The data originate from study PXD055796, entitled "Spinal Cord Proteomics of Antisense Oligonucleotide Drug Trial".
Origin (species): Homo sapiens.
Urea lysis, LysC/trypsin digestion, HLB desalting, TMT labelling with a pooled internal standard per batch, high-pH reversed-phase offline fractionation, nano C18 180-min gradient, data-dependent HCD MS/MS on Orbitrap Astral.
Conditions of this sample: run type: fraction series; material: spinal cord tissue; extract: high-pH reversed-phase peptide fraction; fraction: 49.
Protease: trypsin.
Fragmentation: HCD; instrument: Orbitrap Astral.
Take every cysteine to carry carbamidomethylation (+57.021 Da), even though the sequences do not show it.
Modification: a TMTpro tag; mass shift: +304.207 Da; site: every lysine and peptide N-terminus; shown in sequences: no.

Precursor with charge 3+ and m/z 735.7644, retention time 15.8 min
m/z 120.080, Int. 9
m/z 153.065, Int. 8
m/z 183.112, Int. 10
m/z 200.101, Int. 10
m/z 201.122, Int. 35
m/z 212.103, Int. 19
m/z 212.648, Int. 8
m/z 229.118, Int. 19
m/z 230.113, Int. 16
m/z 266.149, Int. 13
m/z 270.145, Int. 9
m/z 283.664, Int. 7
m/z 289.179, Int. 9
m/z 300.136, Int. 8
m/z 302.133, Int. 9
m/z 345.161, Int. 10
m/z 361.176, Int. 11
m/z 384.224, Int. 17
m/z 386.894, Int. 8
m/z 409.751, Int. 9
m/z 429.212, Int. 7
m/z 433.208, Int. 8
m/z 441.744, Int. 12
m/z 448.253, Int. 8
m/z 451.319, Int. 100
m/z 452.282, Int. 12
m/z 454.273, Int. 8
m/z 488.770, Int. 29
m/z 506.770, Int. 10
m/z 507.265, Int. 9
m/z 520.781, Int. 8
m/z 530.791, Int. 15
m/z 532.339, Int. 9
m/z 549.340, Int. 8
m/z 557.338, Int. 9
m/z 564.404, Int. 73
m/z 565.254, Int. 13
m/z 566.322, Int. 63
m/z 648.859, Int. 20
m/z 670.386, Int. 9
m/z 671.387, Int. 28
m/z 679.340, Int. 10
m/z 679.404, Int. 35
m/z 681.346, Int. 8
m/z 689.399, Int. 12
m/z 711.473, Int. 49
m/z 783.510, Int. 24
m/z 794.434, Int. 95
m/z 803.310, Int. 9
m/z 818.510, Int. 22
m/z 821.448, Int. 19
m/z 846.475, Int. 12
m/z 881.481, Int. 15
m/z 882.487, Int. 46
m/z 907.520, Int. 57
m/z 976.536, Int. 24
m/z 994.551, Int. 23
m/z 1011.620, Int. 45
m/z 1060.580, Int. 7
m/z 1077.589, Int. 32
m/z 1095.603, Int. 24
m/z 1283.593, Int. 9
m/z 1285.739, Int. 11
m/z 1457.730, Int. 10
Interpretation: FNLDLSTVTQAFLK
Assignment confidence: 0.99
Mods: only the fixed ones
Elemental formula: C90[13C]14H167N19[15N]4O28
Source protein: Telomeric repeat-binding factor 2-interacting protein 1 (TERF2IP, Q9NYB0)
Position in protein: 325-338
Species: Homo sapiens
Neutral mass: 2204.271 Da
Residues whose order the peaks leave open: T9-A11
Annotated peaks: 120.080 -> imm. F, 183.112 -> internal LS-H2O, 200.101 -> internal QA, 201.122 -> internal LS, 212.103 -> internal TQ-H2O, 229.118 -> internal LD, 230.113 -> internal TQ, 451.319 -> y1, 452.282 -> b1, 564.404 -> y2, 566.322 -> b2, 679.404 -> b3, 711.473 -> y3, 794.434 -> b4, 907.520 -> b5, 976.536 -> b6-H2O, 994.551 -> b6, 1011.620 -> y6, 1077.589 -> b7-H2O, 1095.603 -> b7